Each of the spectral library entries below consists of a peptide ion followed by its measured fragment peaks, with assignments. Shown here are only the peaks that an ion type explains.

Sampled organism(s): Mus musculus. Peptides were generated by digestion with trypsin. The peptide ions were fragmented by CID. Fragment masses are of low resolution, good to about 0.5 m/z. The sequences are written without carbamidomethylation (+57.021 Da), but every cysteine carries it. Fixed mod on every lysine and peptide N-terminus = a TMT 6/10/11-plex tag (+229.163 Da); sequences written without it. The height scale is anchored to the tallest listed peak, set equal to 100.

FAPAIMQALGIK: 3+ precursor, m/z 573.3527
376.20/81.9 = y1
489.28/23.2 = y2
490.25/5.0 = y2 13C
494.72/6.1 = b7^2+
530.28/100.0 = b8^2+
545.16/4.1 = b3
546.21/47.3 = y3
547.32/6.0 = y3 13C
567.24/14.6 = p-H2O^3+
586.86/60.2 = b9^2+
615.33/76.7 = b10^2+
659.34/9.1 = y4
660.25/4.0 = y4 13C
Assignment confidence: 0.99

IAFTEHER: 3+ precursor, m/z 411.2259
175.08/4.8 = y1
221.24/17.0 = y3^2+
276.68/8.4 = y4-H2O^2+
304.06/11.2 = y2
336.13/10.8 = y5^2+
343.19/4.6 = b1
396.67/11.0 = b5^2+
405.24/100.0 = p-H2O^3+
414.32/11.0 = b2
415.18/2.0 = b2 13C
441.07/28.9 = y3
442.09/6.6 = y3 13C
464.68/8.3 = b6^2+
529.28/9.1 = b7^2+
561.15/22.2 = b3
562.10/5.6 = b3 13C
570.19/20.6 = y4
662.13/8.1 = b4
663.22/3.2 = b4 13C
671.14/7.3 = y5
Assignment confidence: 0.99